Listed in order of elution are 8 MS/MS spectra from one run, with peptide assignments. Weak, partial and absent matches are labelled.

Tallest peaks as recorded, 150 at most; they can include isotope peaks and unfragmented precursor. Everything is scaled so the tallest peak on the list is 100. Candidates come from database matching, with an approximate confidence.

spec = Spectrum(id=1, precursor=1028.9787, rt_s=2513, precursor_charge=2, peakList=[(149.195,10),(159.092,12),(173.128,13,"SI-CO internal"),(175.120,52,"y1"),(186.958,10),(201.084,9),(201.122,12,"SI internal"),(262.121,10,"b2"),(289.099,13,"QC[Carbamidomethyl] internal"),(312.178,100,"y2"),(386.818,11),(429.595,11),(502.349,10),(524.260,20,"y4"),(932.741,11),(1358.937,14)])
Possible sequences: {"FNQC[Carbamidomethyl]QLDSINALEPDHR": "85%"}
Precursor error: -0.2 ppm; Cleavages seen: 4 of 16; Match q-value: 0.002; Order not fixed by the main ion series: F1-N2, Q3-E13, P14-D15

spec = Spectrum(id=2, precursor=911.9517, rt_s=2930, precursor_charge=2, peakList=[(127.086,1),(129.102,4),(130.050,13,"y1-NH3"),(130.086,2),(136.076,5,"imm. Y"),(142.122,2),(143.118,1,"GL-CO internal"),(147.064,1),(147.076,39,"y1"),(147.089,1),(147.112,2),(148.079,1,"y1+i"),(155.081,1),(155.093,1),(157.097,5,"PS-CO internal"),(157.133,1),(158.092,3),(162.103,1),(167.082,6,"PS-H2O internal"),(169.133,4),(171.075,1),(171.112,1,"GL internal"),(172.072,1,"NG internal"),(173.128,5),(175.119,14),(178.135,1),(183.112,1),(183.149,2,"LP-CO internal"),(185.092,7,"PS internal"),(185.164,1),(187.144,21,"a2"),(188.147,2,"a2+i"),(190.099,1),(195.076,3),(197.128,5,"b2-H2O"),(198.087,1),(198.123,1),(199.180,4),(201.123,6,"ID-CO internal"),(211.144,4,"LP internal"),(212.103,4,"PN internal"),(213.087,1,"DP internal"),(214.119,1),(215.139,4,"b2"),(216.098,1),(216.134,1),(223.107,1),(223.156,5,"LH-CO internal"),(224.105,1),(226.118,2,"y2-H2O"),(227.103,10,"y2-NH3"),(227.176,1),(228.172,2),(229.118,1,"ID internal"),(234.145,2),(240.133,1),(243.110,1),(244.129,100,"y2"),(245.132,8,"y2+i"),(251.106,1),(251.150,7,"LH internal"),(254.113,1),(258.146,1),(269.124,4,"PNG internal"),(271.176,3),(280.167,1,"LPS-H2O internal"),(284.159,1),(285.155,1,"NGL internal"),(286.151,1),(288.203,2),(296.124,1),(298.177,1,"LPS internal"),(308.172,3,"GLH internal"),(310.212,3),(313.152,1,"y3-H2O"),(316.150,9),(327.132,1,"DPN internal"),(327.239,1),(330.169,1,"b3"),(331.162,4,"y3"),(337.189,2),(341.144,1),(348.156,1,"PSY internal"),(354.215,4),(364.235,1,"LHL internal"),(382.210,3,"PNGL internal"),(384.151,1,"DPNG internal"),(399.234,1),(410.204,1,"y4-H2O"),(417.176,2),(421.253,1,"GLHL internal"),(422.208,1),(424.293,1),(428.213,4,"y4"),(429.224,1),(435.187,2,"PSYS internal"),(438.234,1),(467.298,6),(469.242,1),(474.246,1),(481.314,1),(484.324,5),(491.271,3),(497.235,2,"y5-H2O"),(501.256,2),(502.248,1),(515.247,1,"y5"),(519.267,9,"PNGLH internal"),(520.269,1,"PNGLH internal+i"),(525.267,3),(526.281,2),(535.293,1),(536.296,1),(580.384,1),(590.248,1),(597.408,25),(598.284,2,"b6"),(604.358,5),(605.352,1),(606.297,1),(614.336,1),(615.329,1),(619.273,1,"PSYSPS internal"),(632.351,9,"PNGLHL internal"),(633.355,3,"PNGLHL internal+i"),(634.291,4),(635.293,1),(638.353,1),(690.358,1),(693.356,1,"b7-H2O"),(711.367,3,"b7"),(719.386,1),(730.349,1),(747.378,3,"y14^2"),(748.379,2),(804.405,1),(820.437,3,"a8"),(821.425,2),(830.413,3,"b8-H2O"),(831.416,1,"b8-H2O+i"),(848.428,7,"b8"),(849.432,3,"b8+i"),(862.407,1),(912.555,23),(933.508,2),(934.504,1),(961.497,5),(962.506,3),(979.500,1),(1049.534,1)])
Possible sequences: {"TIDPNGLHLPSYSPSPQ": "99%"}
Precursor error: -0.5 ppm; Cleavages seen: 10 of 16; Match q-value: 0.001; Order not fixed by the main ion series: T1-I2, P4-G6, L9-Y12

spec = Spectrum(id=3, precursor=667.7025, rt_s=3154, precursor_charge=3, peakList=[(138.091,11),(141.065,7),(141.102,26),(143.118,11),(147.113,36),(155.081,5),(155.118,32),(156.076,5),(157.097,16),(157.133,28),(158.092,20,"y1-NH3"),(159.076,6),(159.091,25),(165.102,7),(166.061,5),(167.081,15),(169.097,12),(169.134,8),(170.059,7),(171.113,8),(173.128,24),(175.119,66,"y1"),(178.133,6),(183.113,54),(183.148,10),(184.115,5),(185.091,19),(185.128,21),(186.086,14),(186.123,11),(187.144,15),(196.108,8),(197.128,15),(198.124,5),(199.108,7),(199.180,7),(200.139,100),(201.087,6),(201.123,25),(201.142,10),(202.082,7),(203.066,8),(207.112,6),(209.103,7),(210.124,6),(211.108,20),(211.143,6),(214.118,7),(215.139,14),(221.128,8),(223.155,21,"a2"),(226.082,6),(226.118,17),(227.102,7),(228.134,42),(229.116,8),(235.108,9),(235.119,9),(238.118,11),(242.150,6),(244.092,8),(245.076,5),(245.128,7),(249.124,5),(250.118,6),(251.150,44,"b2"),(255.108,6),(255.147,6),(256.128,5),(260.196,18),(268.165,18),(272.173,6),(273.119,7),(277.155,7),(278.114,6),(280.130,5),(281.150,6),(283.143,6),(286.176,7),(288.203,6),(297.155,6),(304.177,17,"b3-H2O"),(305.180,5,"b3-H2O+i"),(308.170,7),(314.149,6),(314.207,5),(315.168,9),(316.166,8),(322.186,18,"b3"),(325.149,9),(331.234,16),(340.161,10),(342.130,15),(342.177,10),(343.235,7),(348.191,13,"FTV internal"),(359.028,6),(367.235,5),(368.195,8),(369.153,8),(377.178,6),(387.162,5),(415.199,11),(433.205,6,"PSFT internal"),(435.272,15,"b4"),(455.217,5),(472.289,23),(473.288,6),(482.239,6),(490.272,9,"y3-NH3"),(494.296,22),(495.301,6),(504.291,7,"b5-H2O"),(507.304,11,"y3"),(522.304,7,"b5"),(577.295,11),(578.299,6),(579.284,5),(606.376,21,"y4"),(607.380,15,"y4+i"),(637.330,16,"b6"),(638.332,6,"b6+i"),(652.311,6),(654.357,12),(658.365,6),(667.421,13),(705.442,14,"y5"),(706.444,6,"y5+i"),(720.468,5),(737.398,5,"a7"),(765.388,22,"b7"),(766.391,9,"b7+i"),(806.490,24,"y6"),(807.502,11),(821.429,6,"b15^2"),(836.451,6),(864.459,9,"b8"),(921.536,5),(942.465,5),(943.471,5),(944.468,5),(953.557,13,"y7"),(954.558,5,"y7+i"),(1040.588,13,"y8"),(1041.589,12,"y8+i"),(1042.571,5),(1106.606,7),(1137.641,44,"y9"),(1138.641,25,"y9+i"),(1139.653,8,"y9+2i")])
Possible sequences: {"HLALSDQVPSFTVVFK[Carbamidomethyl]R": "90%"}
Precursor error: +0.7 ppm; Cleavages seen: 15 of 16; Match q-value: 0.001; Order not fixed by the main ion series: H1-L2

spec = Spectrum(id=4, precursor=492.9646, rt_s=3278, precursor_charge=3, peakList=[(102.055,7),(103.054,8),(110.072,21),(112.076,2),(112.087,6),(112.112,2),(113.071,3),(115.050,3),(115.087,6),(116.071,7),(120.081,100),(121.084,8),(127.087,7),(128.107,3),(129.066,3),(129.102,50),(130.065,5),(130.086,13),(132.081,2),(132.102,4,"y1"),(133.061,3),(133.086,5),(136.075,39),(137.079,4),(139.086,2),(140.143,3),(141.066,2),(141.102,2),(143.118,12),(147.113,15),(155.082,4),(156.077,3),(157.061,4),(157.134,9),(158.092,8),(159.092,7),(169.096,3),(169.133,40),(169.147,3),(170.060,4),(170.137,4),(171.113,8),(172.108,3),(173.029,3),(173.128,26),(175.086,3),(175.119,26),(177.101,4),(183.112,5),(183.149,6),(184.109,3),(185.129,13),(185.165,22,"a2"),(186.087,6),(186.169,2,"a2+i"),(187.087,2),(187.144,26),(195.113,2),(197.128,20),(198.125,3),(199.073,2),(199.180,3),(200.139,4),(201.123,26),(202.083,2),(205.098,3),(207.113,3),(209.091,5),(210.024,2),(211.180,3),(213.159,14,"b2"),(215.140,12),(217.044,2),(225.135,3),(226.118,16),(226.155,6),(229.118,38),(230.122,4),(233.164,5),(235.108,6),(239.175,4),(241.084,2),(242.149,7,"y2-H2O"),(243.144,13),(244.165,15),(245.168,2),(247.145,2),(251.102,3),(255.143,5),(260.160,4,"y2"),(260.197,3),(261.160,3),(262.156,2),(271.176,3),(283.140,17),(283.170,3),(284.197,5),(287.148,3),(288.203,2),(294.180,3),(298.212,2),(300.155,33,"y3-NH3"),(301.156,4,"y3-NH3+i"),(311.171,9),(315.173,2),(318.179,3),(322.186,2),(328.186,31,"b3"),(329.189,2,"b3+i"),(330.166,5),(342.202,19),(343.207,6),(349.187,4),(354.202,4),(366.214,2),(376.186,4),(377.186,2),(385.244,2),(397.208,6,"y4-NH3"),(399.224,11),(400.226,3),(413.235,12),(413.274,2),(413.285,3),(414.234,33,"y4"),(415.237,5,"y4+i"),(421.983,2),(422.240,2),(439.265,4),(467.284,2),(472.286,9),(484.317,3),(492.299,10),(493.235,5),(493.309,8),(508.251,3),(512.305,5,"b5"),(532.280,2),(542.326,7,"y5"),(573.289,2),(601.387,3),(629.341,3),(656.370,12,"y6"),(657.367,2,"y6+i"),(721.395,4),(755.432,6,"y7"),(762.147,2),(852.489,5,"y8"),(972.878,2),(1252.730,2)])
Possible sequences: {"VLDLAIPVNKPGQL": "99%"}
Precursor error: +0.5 ppm; Cleavages seen: 10 of 13; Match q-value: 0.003; Order not fixed by the main ion series: V1-L2, L4-A5, P11-G12

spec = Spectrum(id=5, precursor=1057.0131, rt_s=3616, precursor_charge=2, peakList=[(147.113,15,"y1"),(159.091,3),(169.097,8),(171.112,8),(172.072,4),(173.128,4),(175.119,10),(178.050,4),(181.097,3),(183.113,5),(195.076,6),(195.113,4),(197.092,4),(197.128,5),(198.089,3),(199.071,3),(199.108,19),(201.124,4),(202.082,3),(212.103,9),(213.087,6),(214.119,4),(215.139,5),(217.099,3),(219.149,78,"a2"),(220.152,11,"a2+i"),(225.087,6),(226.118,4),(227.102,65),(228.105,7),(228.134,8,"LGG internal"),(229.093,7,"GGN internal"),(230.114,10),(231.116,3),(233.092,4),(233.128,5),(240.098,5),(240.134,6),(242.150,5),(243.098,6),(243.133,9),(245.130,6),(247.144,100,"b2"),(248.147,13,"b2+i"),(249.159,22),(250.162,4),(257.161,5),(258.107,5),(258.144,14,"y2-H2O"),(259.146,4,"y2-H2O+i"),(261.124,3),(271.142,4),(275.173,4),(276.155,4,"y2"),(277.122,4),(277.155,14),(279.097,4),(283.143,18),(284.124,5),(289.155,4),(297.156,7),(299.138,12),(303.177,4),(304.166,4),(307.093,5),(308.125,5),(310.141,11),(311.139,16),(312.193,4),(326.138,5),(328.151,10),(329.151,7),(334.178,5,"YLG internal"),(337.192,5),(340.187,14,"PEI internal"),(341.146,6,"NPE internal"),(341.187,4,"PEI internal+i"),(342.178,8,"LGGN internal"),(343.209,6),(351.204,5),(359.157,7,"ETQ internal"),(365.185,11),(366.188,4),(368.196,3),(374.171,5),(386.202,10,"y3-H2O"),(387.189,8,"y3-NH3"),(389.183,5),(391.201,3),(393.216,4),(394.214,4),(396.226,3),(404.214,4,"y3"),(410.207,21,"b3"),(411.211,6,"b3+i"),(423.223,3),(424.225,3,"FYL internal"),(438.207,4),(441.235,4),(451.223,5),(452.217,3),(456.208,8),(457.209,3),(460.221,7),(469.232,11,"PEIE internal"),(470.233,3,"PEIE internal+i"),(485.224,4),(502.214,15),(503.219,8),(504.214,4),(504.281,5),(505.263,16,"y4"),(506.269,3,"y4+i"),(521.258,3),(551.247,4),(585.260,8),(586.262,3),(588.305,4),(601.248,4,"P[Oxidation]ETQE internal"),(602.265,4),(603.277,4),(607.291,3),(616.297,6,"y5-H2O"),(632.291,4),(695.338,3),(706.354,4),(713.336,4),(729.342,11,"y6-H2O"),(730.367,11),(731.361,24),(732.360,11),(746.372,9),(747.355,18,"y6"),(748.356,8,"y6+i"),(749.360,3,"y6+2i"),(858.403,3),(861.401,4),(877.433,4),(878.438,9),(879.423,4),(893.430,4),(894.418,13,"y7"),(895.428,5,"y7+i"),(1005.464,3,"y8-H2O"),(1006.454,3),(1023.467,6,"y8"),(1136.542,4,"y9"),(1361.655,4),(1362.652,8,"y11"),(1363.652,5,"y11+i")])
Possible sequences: {"VFYLGGNPEIEFP[Oxidation]ETQEK": "70%"}

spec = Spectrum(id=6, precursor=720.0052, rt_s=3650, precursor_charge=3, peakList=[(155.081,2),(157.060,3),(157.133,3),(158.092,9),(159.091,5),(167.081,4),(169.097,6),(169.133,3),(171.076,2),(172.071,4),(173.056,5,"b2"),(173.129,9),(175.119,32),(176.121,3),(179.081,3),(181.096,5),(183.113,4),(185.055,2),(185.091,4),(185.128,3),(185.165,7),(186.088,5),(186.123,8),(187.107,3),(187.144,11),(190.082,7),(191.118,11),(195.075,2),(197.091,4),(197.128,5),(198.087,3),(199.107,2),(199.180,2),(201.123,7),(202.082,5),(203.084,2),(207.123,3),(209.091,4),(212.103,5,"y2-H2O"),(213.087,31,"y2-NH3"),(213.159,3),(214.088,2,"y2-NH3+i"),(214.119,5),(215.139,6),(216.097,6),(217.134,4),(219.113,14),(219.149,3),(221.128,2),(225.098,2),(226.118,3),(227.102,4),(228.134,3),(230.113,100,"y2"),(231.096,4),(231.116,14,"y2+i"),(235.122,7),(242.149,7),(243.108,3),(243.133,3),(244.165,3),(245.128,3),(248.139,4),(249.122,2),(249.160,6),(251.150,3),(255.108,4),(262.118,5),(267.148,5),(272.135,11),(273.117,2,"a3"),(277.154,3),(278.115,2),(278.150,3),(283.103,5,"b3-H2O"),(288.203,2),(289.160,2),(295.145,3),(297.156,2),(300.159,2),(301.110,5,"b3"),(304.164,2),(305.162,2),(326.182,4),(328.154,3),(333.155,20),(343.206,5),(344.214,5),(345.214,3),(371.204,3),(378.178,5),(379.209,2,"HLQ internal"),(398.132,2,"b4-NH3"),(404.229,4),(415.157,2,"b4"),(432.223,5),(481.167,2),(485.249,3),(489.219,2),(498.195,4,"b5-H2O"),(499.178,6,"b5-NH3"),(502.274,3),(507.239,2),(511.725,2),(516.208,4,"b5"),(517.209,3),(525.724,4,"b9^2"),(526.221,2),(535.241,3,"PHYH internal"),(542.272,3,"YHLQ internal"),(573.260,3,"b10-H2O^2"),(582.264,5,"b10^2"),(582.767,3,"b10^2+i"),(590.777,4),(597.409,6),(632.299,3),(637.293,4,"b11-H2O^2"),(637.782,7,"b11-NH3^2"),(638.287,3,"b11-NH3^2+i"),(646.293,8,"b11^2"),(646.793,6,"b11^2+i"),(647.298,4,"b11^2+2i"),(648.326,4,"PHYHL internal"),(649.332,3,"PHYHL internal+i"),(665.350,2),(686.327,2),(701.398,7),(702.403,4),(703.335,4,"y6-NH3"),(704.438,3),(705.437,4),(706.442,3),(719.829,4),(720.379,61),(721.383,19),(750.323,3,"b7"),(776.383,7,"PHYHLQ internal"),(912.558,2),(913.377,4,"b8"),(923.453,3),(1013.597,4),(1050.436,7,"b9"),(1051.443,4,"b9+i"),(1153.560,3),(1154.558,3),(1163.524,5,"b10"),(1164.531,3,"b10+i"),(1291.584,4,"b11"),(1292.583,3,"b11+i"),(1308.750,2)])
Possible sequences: {"DGQNTPHYHLQFFTLEPN": "99%"}
Precursor error: +1.0 ppm; Cleavages seen: 10 of 17; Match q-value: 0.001; Order not fixed by the main ion series: D1-G2, P6-H7, F12-E16, P17-N18

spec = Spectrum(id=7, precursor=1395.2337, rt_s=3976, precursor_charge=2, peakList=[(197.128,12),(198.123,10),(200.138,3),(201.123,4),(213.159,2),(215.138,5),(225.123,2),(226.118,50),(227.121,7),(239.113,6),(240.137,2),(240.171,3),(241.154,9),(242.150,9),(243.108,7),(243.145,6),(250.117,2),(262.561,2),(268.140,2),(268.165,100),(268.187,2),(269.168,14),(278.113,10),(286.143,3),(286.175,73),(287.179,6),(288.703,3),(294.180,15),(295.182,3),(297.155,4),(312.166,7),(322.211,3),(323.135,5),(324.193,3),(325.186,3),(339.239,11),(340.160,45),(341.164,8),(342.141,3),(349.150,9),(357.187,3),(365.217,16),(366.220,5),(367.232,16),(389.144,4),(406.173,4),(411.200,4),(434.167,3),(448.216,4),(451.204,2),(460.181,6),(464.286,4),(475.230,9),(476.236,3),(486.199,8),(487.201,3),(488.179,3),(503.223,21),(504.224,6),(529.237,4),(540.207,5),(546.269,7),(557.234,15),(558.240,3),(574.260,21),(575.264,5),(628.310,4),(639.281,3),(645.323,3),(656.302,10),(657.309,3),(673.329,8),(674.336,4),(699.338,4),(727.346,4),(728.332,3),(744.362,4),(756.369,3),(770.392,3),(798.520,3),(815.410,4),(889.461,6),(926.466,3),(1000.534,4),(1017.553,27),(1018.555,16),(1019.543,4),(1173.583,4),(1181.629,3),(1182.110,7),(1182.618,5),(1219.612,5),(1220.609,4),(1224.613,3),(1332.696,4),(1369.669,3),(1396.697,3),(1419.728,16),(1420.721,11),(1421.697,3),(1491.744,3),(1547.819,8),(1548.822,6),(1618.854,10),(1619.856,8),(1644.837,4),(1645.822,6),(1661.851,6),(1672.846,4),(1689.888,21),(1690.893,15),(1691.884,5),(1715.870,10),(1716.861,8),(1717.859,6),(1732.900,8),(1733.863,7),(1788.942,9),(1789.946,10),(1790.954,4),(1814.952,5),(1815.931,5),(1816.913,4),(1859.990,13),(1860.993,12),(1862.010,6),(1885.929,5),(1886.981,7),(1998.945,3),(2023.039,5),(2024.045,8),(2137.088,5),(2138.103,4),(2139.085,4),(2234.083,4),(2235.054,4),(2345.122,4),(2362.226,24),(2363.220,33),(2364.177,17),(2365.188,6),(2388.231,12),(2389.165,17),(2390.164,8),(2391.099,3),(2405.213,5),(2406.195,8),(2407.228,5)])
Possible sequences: no confident match

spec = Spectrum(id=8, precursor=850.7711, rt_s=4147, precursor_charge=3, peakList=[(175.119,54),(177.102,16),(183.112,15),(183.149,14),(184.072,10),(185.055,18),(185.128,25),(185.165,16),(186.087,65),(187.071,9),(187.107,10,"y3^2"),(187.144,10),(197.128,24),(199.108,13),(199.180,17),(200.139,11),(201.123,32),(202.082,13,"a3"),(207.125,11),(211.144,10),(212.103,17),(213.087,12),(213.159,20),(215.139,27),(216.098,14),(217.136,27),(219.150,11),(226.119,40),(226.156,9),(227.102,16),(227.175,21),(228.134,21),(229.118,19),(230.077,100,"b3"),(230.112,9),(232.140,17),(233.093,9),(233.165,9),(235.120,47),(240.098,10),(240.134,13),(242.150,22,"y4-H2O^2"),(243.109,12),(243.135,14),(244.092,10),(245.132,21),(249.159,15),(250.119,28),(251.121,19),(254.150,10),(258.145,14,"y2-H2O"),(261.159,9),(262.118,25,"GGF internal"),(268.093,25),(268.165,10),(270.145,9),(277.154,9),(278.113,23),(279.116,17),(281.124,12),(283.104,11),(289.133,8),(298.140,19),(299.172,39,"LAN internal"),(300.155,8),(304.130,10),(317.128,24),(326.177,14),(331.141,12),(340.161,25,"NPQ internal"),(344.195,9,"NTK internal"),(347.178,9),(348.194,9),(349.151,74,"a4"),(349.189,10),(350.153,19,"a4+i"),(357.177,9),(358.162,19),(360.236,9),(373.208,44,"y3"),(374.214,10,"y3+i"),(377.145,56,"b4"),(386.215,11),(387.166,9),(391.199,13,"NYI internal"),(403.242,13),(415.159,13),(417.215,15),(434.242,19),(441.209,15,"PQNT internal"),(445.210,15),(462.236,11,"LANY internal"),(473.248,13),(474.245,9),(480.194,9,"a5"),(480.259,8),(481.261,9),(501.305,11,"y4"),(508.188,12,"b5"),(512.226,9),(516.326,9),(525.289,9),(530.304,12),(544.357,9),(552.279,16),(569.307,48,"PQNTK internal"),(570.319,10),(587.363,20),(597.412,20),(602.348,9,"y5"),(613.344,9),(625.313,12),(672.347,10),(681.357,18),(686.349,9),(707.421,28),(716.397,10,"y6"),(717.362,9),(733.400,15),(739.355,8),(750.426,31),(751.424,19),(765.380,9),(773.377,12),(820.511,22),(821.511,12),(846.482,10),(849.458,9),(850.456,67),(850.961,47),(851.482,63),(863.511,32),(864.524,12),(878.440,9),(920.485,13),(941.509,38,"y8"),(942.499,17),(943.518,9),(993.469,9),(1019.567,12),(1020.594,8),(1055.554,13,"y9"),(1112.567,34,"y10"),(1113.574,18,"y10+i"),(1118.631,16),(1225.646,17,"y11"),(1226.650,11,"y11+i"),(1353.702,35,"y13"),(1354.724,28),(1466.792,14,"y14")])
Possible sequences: {"DGGFMILANYIGALGNPQNTKPEK as its M+2 isotope": "99%"}
Cleavages seen: 13 of 23; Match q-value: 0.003; Order not fixed by the main ion series: D1-G3, I6-Y10, G12-A13, P17-Q18, P22-K24

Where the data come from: The protease here was trypsin. The fragments were produced by HCD.